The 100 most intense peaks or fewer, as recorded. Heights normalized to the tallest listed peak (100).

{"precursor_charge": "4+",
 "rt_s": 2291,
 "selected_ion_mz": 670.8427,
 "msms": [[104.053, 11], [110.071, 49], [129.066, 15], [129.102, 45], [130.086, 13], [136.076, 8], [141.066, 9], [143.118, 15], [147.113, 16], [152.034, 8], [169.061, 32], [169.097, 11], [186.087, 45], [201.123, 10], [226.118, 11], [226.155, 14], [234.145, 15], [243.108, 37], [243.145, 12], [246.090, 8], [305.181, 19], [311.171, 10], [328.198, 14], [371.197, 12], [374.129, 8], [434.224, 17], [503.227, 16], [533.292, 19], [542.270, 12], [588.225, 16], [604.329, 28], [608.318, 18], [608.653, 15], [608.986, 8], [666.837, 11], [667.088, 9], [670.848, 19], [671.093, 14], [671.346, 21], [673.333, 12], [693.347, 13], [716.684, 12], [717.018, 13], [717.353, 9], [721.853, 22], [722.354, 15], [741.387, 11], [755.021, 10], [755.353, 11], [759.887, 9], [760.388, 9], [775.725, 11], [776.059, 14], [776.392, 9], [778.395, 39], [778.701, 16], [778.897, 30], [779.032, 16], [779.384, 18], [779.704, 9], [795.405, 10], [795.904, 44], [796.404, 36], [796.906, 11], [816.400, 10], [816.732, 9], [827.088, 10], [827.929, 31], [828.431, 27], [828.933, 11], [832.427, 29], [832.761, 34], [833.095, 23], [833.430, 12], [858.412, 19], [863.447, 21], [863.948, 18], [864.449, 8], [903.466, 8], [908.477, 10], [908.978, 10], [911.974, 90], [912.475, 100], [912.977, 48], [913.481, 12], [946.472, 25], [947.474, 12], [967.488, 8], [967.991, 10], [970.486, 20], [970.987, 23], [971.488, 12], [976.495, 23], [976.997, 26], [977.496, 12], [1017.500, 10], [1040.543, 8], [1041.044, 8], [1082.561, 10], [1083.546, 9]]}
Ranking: {"GQGIMNKEPAVIGRPDFEHAVEASK": "confident, 99%"}
Mods: none
Chemical formula: C116H186N34O37S
Mass error: -0.8 ppm
Residues the ladder does not order: G1-Q2, M5-N6, R14-D16, F17-E18
Fragment matches: imm. M = 104.053 | imm. H = 110.071 | y1-H2O = 129.102 | y1-NH3 = 130.086 | y1 = 147.113 | b2-NH3 = 169.061 | int PA = 169.097 | b2 = 186.087 | y2 = 234.145 | b3 = 243.108 | int NK = 243.145 | int MN = 246.090 | y3 = 305.181 | y7²⁺ = 371.197 | y4 = 434.224 | int MNKE = 503.227 | y5 = 533.292 | y6 = 604.329 | y17³⁺ = 608.318 | y17³⁺ M+1 = 608.653 | y17³⁺ M+2 = 608.986 | y12²⁺ = 693.347 | y13²⁺ = 721.853 | y13²⁺ M+1 = 722.354 | y7 = 741.387 | y21³⁺ = 775.725 | y21³⁺ M+1 = 776.059 | y21³⁺ M+2 = 776.392 | y14²⁺ = 778.395 | y14²⁺ M+1 = 778.897 | b23³⁺ = 816.400 | b23³⁺ M+1 = 816.732 | y15²⁺ = 827.929 | y15²⁺ M+1 = 828.431 | y15²⁺ M+2 = 828.933 | b16²⁺ = 832.427 | b8 = 858.412 | y16²⁺ = 863.447 | y16²⁺ M+1 = 863.948 | y16²⁺ M+2 = 864.449 | y17²⁺ = 911.974 | y17²⁺ M+1 = 912.475 | y17²⁺ M+2 = 912.977 | y17²⁺ M+3 = 913.481 | y18-H2O²⁺ = 967.488 | y18-H2O²⁺ M+1 = 967.991 | b18²⁺ = 970.486 | b18²⁺ M+1 = 970.987 | b18²⁺ M+2 = 971.488 | y18²⁺ = 976.495 | y18²⁺ M+1 = 976.997 | y18²⁺ M+2 = 977.496 | y9 = 1017.500 | y19²⁺ = 1040.543 | y19²⁺ M+1 = 1041.044

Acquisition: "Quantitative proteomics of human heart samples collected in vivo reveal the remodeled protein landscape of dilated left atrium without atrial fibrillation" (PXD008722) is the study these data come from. Organism of origin: Homo sapiens. Conditions of this sample: material: right atrium biopsy; clinical group: mitral valve regurgitation; fraction: 12. Peptides were produced with trypsin as the protease. MS instrument: Q Exactive | fragmentation: HCD.